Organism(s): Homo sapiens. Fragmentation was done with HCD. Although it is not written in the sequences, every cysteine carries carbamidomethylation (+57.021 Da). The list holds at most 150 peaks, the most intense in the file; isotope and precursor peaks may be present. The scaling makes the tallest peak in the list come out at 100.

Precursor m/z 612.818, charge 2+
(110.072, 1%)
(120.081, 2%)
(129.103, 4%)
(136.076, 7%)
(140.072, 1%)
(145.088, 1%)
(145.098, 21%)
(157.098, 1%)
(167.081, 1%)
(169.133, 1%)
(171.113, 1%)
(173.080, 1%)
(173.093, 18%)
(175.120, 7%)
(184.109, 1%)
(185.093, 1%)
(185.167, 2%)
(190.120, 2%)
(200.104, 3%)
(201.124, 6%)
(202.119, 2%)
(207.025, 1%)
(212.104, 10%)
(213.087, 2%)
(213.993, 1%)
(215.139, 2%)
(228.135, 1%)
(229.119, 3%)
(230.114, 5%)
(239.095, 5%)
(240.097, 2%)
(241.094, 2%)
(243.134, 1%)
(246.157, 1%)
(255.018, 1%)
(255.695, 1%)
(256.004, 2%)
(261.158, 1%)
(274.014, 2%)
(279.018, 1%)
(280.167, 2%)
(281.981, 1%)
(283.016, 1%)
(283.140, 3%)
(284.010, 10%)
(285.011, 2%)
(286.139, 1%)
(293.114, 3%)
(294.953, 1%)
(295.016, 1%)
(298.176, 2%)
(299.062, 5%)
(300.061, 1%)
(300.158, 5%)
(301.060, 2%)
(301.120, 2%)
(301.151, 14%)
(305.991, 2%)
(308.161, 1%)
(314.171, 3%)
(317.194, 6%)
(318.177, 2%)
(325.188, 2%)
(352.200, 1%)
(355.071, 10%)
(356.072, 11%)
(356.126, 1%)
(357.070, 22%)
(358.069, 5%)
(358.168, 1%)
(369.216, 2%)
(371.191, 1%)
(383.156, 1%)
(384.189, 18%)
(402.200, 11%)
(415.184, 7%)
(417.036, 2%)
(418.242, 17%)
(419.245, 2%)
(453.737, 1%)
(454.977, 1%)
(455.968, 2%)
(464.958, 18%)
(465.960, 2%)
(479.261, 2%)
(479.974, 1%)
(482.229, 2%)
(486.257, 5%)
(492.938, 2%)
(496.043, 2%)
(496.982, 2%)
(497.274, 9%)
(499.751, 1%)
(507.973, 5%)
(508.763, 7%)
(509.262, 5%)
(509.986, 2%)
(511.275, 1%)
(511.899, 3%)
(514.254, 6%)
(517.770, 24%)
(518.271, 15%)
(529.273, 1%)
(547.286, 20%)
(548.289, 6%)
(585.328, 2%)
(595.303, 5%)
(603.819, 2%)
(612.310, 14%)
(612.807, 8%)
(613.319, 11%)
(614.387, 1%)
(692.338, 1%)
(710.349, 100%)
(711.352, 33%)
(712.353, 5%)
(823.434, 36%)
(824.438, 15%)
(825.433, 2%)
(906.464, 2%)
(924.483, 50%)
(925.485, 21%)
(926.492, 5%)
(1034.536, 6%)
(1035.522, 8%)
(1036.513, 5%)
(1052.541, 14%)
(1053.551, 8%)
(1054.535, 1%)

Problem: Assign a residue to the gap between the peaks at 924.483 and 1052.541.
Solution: They sit 128.058 apart, and that matches glutamine (Q) (residue mass 128.059).

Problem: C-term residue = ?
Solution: Arginine [R].

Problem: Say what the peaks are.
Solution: 136.076 imm. Y, 145.098 a2+, 173.093 b2+, 175.120 y1+, 200.104 int AQ, 202.119 int QT-CO, 212.104 int QT-H2O, 215.139 int TI, 230.114 int QT, 246.157 y2+, 283.140 b3-H2O+, 293.114 int YE, 301.151 b3+, 317.194 y3+, 384.189 b4-H2O+, 402.200 b4+, 418.242 y4+, 419.245 y4+ isotope, 453.737 y8-H2O++, 497.274 b5-H2O+, 517.770 y9-H2O++, 518.271 y9-H2O++ isotope, 529.273 y5-H2O+, 547.286 y5+, 548.289 y5+ isotope, 692.338 y6-H2O+, 710.349 y6+, 711.352 y6+ isotope, 712.353 y6+ 2nd isotope, 823.434 y7+, 824.438 y7+ isotope, 906.464 y8-H2O+, 924.483 y8+, 925.485 y8+ isotope, 926.492 y8+ 2nd isotope, 1034.536 y9-H2O+, 1035.522 y9-NH3+, 1052.541 y9+, 1053.551 y9+ isotope

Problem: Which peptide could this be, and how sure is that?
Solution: TAQTIYETAAR [99%]

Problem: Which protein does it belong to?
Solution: Autophagy-related protein 2 homolog B (ATG2B, Q96BY7), residues 2007 to 2017.

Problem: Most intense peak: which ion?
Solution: What appears at m/z 710.349 is y6+, namely the last 6 residues (YETAAR), charge 1+.